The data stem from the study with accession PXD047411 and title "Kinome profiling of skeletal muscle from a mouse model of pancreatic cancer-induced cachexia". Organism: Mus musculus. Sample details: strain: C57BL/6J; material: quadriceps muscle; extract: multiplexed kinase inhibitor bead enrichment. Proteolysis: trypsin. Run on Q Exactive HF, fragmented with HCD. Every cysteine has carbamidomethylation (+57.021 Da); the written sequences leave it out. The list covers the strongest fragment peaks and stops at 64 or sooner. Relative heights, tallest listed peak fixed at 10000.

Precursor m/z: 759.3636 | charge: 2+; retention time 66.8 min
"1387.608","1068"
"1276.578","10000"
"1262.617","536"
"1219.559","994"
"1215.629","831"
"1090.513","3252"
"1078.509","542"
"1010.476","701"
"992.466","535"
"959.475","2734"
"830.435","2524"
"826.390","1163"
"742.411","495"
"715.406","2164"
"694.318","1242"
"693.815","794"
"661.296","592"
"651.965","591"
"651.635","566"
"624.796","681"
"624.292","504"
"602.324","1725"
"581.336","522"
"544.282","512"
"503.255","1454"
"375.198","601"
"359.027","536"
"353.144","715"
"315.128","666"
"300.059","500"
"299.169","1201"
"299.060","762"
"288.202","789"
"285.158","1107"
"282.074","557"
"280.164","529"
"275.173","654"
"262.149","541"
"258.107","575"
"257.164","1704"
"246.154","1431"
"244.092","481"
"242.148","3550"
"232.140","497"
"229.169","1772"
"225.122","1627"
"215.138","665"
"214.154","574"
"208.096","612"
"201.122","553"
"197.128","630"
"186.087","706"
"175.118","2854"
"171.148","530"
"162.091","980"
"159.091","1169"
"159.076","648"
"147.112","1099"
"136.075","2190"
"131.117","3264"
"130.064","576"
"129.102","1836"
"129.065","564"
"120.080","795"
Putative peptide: IQGEMEDIVQEAR
Confidence: confident, 99%
Also possible: n/a
PTMs: none; Chemical formula: C62H104N18O24S; Monoisotopic mass: 1516.7192 Da; Error: -4.3 ppm; Explained intensity: 54%; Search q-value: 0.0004; Termini: one end was not made by the enzyme
Assigned peaks:
"1387.608","1068" (y12-17)
"1276.578","10000" (y11)
"1262.617","536" (?)
"1219.559","994" (y10)
"1215.629","831" (?)
"1090.513","3252" (y9)
"1078.509","542" (?)
"1010.476","701" (?)
"992.466","535" (?)
"959.475","2734" (y8)
"830.435","2524" (y7)
"826.390","1163" (?)
"742.411","495" (?)
"715.406","2164" (y6)
"694.318","1242" (y12-18(2+)+i)
"693.815","794" (y12-18(2+))
"661.296","592" (?)
"651.965","591" (?)
"651.635","566" (?)
"624.796","681" (?)
"624.292","504" (?)
"602.324","1725" (y5)
"581.336","522" (?)
"544.282","512" (?)
"503.255","1454" (y4)
"375.198","601" (y3)
"359.027","536" (?)
"353.144","715" (?)
"315.128","666" (internal QGE)
"300.059","500" (?)
"299.169","1201" (b3)
"299.060","762" (?)
"288.202","789" (?)
"285.158","1107" (?)
"282.074","557" (?)
"280.164","529" (?)
"275.173","654" (?)
"262.149","541" (?)
"258.107","575" (internal QE)
"257.164","1704" (?)
"246.154","1431" (y2)
"244.092","481" (?)
"242.148","3550" (b2)
"232.140","497" (?)
"229.169","1772" (?)
"225.122","1627" (b2-17)
"215.138","665" (?)
"214.154","574" (a2)
"208.096","612" (?)
"201.122","553" (?)
"197.128","630" (?)
"186.087","706" (internal QG)
"175.118","2854" (y1)
"171.148","530" (?)
"162.091","980" (?)
"159.091","1169" (?)
"159.076","648" (?)
"147.112","1099" (?)
"136.075","2190" (?)
"131.117","3264" (?)
"130.064","576" (?)
"129.102","1836" (?)
"129.065","564" (?)
"120.080","795" (?)